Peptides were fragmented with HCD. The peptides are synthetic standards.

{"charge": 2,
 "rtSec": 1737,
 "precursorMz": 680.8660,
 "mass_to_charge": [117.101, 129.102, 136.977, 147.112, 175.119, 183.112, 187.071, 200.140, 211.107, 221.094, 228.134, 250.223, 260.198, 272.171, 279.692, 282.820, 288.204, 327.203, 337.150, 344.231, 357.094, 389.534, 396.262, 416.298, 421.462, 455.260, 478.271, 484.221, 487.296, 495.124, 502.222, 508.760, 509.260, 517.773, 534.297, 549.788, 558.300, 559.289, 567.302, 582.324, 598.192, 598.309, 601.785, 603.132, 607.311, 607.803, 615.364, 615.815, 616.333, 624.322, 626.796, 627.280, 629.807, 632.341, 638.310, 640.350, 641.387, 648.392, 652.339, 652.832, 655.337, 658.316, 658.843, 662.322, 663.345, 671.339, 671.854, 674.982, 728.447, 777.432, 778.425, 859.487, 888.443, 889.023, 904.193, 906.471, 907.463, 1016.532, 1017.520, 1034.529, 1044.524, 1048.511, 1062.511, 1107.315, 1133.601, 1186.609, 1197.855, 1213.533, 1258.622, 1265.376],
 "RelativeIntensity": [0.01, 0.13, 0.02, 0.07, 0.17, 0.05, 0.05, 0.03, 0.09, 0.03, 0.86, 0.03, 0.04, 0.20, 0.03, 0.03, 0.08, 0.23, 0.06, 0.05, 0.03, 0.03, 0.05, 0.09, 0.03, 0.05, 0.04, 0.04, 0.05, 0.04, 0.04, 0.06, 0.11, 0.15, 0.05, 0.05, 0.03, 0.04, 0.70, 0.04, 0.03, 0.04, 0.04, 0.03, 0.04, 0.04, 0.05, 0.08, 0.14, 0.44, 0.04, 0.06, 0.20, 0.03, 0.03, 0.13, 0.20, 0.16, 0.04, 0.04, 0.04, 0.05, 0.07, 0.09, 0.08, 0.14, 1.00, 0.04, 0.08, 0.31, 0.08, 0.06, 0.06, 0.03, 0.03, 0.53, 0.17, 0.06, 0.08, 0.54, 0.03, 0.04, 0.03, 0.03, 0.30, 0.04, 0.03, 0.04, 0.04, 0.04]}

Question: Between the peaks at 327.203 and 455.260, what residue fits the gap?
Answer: The interval measures 128.057 and matches glutamine (Q), residue mass 128.059.

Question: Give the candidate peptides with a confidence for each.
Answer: LNVQEETMKIR
Confidence in the match: 99%
Close rivals: none

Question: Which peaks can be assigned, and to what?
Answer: [(175.119, "y_1"), (288.204, "y_2"), (416.298, "y_3"), (648.392, "y_5"), (777.432, "y_6"), (906.471, "y_7"), (1034.529, "y_8"), (517.773, "y_8++"), (1133.601, "y_9"), (567.302, "y_9++"), (624.322, "y_10++"), (228.134, "b_2"), (327.203, "b_3"), (455.260, "b_4"), (1186.609, "b_10"), (1016.532, "y_8-H2O"), (508.760, "y_8-H2O++"), (509.260, "y_8-NH3++"), (558.300, "y_9-H2O++"), (615.815, "y_10-NH3++"), (211.107, "b_2-NH3"), (200.140, "a_2"), (671.854, "precursor-H2O++")]